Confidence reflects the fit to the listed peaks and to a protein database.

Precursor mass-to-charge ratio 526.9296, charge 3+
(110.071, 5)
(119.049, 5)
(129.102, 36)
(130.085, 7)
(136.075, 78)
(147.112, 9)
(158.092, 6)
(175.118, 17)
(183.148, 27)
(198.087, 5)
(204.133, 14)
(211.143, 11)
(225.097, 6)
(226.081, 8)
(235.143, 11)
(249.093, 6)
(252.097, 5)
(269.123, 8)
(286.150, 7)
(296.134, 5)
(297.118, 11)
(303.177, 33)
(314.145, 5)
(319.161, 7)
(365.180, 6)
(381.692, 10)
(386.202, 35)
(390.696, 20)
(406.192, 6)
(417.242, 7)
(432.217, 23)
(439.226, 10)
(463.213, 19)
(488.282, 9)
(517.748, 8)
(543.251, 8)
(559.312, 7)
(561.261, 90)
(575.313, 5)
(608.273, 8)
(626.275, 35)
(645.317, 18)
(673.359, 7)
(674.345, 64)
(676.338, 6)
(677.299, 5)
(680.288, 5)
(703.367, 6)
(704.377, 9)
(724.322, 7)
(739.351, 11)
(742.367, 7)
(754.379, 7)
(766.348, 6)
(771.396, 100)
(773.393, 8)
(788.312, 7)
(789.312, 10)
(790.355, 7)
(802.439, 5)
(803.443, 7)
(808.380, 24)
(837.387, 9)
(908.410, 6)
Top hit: KKDEGSYPLEEQR, 99%
Mods: none
Chemical formula: C67H107N19O25
Intensity explained: 59%
Protein: Syndecan (MEDL_66476, A0A8S3VA31)
Protein's organism: Mytilus edulis
Observed mass: 1577.767 Da
Order not fixed by the main ion series: D3-S6
Identified fragments:
b2 2+: 129.102
immonium Y: 136.075
y1-NH3: 158.092
y1: 175.118
int(PL-CO): 183.148
int(PL): 211.143
y2-NH3: 286.150
y2: 303.177
y6 2+: 386.202
y3: 432.217
y4-H2O: 543.251
y4: 561.261
b6: 645.317
y5: 674.345
y6: 771.396
b7: 808.380

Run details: Sample: Mytilus edulis. Experimental condition: material: digestive gland mitochondria; extract: phosphoprotein enrichment; treatment: hypoxia-reoxygenation (10 min anoxia, 15 min reoxygenation). Proteolysis: trypsin. Spectra from Q Exactive.